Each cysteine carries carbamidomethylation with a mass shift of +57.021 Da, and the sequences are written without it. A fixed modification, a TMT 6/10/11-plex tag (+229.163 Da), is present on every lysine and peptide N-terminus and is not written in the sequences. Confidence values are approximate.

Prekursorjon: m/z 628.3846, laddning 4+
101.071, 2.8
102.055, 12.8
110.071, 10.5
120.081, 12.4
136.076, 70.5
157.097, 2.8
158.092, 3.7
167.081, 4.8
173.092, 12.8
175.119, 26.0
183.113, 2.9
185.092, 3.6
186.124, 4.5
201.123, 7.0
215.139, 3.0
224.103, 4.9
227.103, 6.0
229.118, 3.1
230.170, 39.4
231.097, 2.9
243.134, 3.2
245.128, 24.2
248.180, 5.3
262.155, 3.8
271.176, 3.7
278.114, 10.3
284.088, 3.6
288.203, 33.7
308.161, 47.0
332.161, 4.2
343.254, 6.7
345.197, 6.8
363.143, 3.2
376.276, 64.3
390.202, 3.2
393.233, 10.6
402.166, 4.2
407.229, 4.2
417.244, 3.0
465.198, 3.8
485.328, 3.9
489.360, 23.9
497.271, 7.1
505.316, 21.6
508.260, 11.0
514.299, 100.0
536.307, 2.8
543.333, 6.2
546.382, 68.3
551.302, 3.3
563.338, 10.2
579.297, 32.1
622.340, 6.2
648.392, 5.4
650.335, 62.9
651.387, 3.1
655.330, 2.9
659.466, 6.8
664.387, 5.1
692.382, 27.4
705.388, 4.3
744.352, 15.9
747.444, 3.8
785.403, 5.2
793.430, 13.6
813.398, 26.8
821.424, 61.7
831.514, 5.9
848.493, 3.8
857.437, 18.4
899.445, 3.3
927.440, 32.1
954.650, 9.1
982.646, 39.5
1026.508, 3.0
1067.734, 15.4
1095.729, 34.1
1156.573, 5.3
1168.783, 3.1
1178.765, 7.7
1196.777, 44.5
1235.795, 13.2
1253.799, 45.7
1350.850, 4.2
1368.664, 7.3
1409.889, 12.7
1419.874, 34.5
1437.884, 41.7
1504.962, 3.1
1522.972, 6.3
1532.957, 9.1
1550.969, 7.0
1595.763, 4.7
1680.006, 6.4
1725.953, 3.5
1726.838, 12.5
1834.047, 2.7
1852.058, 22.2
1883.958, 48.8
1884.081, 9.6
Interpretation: LKGPQITGPSLEGDLGLK (confidence 0.99)
Formula: C105[13C]12H199N24[15N]3O32
Theoretical neutral mass: 2509.5088 Da
Precursor mass error: +0.2 ppm
Share of listed intensity explained: 39%
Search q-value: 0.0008
Protein match: Neuroblast differentiation-associated protein AHNAK (AHNAK, Q09666)
Protein positions: 370-387
Observed mass: 2509.509 Da
Assignments: [(376.276, "y1"), (489.360, "y2"), (546.382, "y3"), (659.466, "y4"), (831.514, "y6"), (343.254, "b1"), (982.646, "b5"), (1095.729, "b6"), (1196.777, "b7"), (1253.799, "b8"), (1350.850, "b9"), (1437.884, "b10"), (1550.969, "b11"), (1680.006, "b12"), (1852.058, "b14"), (1178.765, "b7-H2O"), (1235.795, "b8-H2O"), (1419.874, "b10-H2O"), (1532.957, "b11-H2O"), (1834.047, "b14-H2O"), (954.650, "a5"), (1067.734, "a6"), (1168.783, "a7"), (1409.889, "a10"), (1522.972, "a11"), (497.271, "int PQITG"), (101.071, "Q immonium"), (102.055, "E immonium"), (230.170, "cleaved tag")]

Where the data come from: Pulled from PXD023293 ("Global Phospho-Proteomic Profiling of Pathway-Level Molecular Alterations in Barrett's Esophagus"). Sample origin: Homo sapiens. Sample details: material: esophageal biopsy; multiplexed: Barrett's esophagus, paired adjacent normal and non-Barrett's control biopsies. The sample was digested using trypsin. Spectrometer: Q Exactive HF-X. The peak lists were processed by MaxQuant, which moves fragments of known charge to their 1+ m/z.